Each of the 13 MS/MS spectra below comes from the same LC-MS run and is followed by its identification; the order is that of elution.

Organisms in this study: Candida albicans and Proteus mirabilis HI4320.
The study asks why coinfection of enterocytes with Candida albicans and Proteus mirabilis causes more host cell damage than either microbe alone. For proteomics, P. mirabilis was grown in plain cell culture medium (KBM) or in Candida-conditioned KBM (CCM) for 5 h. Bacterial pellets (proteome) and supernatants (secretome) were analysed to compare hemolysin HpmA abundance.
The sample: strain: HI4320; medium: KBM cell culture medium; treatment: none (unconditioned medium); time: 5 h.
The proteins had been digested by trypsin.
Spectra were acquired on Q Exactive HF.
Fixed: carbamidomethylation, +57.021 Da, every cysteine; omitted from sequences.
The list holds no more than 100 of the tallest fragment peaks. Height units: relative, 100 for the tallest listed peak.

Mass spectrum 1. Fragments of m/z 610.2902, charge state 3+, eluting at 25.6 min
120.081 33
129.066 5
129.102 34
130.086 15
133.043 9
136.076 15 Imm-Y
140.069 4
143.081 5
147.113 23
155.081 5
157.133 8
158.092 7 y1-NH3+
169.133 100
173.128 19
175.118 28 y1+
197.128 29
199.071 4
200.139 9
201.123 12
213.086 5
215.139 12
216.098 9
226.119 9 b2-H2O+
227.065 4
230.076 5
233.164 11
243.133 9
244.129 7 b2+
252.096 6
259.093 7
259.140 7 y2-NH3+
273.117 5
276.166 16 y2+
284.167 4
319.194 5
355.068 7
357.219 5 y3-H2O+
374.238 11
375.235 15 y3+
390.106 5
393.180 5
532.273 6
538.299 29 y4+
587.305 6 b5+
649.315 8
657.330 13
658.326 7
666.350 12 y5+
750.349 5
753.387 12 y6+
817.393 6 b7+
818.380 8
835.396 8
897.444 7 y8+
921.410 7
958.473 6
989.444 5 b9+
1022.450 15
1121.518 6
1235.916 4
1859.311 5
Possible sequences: {"KDTIETEDGSSQYVTR": 0.99}

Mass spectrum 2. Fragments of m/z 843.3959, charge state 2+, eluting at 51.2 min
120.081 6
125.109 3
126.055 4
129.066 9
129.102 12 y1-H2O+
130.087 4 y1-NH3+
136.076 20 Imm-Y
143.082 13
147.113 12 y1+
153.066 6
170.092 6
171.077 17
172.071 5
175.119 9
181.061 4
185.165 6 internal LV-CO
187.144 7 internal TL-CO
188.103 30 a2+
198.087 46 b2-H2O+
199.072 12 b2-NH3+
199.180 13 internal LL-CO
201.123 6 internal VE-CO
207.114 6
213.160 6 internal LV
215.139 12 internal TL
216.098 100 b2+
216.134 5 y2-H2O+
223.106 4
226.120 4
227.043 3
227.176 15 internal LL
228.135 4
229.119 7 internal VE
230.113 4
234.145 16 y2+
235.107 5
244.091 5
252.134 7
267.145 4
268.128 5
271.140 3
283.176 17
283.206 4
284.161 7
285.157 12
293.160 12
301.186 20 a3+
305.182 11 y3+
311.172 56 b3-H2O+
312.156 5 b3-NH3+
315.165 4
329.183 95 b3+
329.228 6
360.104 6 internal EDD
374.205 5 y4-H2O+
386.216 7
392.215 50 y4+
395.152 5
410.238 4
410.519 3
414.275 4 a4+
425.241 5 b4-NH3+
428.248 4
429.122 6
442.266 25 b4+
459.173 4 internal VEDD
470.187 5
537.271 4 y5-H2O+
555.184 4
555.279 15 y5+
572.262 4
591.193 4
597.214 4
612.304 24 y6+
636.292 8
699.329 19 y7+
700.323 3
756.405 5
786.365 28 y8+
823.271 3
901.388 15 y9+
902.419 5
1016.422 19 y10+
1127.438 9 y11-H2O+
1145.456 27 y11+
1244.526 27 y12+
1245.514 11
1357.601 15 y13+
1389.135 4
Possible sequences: {"NTLLVEDDSSGYSASK": 0.99}

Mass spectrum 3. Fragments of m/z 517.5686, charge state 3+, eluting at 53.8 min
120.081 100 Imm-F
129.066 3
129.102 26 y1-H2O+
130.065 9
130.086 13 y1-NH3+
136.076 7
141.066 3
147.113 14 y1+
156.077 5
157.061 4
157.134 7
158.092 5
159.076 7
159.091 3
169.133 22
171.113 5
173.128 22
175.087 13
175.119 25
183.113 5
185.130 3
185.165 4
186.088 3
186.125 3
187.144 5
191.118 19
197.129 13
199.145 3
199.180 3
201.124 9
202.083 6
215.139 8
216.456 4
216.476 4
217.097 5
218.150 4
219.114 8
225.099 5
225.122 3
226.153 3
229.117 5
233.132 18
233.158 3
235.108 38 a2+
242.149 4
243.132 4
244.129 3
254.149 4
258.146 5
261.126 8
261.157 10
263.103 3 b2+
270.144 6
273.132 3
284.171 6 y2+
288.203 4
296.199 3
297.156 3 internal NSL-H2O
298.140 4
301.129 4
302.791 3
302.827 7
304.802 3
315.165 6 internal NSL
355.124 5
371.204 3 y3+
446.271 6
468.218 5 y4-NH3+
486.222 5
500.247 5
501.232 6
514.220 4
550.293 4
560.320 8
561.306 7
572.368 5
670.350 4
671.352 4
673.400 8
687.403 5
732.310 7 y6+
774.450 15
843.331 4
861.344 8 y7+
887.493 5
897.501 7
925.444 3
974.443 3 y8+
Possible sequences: {"DFNSLIESCNSHK": 0.99}

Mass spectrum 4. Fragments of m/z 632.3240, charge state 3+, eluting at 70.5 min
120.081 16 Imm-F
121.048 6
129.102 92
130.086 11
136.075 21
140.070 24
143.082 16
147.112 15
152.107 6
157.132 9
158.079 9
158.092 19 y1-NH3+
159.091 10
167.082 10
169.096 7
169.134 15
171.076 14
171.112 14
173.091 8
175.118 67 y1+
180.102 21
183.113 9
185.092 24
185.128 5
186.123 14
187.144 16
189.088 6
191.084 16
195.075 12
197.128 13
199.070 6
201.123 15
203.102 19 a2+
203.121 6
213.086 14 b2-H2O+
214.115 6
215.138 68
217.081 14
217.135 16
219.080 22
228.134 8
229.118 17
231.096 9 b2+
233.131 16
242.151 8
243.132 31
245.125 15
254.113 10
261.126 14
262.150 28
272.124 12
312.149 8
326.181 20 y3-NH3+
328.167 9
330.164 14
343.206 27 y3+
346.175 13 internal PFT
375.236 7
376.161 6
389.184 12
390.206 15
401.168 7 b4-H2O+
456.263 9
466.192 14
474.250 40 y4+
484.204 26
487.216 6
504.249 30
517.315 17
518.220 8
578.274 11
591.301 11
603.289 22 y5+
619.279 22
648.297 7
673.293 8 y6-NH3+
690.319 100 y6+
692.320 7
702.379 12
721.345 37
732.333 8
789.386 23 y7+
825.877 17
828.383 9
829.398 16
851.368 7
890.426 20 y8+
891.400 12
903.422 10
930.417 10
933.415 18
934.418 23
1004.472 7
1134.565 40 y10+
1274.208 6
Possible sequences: {"ETSTTIKPFTVSEMPAR": 0.99}

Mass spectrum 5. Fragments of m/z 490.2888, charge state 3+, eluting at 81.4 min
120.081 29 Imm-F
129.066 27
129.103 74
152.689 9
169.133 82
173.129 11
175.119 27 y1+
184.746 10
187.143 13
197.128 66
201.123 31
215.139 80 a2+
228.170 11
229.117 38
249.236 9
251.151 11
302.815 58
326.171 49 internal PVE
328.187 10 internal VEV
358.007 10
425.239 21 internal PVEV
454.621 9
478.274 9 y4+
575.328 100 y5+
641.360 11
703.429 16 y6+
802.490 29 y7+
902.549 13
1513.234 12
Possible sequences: {"EIPVEVVKPGFVR": 0.90}

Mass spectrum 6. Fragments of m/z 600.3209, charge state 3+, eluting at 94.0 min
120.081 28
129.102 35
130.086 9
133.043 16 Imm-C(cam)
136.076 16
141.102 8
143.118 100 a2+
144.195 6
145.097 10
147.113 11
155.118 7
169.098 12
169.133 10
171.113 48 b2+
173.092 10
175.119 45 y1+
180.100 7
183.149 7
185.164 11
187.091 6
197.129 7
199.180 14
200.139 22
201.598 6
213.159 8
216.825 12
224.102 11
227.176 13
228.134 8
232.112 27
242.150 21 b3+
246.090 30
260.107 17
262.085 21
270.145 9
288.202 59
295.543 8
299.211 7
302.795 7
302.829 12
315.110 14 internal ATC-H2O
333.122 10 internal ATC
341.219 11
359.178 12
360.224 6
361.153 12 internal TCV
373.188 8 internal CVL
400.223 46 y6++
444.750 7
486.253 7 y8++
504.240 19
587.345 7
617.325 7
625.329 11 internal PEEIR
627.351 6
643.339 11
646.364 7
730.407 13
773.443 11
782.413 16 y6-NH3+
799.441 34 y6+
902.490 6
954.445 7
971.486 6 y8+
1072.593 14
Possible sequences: {"GIATCVLLGDPEEIRR": 0.90}

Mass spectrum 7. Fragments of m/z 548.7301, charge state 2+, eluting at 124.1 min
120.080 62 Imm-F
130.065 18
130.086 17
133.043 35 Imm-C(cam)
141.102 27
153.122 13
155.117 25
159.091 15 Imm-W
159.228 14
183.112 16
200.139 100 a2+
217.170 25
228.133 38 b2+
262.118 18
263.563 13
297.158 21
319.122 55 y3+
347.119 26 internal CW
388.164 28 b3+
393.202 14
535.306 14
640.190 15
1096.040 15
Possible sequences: {"NICWFGNDA": 0.90}

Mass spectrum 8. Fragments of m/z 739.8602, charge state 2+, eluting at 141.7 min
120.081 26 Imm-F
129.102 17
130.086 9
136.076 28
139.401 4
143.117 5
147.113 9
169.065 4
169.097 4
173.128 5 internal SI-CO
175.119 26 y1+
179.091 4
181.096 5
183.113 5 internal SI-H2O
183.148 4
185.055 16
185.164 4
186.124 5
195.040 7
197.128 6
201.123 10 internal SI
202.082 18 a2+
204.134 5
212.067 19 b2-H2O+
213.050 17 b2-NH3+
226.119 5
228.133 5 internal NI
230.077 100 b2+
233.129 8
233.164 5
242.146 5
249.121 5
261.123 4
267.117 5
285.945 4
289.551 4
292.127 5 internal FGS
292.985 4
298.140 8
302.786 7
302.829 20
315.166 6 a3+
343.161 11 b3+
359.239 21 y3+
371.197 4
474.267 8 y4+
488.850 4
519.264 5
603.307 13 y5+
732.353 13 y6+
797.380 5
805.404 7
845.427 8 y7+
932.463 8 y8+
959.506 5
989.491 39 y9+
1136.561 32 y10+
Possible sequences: {"DNIFGSIEEDAIR": 0.99}

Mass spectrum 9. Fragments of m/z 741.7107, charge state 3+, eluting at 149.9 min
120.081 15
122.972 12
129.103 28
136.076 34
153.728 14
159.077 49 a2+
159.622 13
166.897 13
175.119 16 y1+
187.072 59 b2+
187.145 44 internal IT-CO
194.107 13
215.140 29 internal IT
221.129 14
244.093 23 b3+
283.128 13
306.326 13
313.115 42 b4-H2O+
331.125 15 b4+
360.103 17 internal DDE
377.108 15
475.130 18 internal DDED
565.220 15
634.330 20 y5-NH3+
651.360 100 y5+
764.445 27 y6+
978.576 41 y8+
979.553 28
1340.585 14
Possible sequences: {"DAGSITIDDEDITLLPLHER": 0.90}

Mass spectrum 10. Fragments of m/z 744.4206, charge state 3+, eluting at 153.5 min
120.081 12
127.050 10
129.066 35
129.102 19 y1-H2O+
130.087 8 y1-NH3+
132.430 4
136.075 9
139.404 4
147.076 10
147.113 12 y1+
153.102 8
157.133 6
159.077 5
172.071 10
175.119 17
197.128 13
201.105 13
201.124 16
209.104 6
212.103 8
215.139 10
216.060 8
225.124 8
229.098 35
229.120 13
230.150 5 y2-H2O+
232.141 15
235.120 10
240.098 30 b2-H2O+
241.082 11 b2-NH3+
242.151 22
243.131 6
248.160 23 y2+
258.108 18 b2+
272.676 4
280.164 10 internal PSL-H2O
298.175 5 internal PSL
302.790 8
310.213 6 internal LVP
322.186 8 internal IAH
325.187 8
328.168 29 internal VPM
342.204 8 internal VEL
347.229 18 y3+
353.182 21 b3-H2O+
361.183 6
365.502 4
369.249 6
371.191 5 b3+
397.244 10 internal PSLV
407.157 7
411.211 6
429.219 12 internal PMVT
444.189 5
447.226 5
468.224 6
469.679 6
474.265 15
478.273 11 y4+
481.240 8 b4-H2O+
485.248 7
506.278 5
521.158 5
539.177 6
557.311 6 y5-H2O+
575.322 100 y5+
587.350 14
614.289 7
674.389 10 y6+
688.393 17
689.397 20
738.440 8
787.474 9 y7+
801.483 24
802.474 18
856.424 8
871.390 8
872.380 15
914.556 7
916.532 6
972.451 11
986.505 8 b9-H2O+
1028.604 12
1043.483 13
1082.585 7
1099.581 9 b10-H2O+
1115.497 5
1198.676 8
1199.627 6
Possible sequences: {"EQLQIAHPSLVVELVPMVTK": 0.99}
Looks chimeric with: GNTGENLLTLLEGR (2+), giving 172.071 b2+ | 175.119 y1+ | 232.141 y2+ | 361.183 y3+ | 474.265 y4+ | 587.350 y5+ | 801.483 y7+ | 1028.604 y9+

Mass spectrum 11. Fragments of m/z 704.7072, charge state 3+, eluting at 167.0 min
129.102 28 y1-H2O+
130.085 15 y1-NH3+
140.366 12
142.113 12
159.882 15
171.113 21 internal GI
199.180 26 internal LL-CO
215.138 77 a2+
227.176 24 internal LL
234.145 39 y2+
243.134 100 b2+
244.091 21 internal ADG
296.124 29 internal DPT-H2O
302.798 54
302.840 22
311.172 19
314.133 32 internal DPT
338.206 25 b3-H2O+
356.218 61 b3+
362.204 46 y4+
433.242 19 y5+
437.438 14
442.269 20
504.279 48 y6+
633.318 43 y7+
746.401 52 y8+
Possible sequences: {"ELLIADGIDPTDLLEAAGASK": 0.90}

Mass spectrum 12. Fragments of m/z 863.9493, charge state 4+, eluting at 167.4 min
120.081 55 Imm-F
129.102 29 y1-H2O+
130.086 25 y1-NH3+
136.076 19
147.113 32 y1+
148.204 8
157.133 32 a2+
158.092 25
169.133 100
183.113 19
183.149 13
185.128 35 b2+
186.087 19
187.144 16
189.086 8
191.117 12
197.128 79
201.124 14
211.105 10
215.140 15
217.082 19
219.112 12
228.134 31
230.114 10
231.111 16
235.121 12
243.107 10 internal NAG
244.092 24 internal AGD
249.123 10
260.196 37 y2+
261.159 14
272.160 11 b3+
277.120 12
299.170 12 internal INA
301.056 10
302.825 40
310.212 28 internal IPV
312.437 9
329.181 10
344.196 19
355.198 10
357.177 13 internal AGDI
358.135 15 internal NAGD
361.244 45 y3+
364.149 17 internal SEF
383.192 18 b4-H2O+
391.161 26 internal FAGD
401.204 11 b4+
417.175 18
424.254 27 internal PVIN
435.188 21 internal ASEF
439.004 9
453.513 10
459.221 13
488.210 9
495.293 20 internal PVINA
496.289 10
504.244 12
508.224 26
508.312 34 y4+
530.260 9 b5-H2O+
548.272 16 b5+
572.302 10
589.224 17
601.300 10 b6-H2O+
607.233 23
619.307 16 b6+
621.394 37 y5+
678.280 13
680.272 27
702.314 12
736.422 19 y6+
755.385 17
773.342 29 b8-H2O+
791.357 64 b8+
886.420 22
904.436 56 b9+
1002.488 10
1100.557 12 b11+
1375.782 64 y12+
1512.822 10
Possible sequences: {"LASEFAGDIPVINAGDGANQHPSQTLLDLFTIK": 0.99}

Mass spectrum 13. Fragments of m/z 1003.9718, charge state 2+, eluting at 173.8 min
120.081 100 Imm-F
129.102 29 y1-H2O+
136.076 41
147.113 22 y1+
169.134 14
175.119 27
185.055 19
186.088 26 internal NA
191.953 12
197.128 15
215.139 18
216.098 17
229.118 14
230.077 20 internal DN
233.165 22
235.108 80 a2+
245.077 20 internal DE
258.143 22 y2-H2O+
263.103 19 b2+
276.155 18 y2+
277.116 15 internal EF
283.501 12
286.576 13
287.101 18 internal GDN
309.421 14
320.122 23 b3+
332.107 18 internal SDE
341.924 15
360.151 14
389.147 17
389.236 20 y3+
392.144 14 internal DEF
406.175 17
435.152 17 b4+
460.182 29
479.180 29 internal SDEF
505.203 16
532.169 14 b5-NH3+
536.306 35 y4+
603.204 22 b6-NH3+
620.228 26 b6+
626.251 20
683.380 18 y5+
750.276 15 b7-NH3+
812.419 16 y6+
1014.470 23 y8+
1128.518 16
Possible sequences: {"DFGDNAFIISDEFFLEK": 0.99}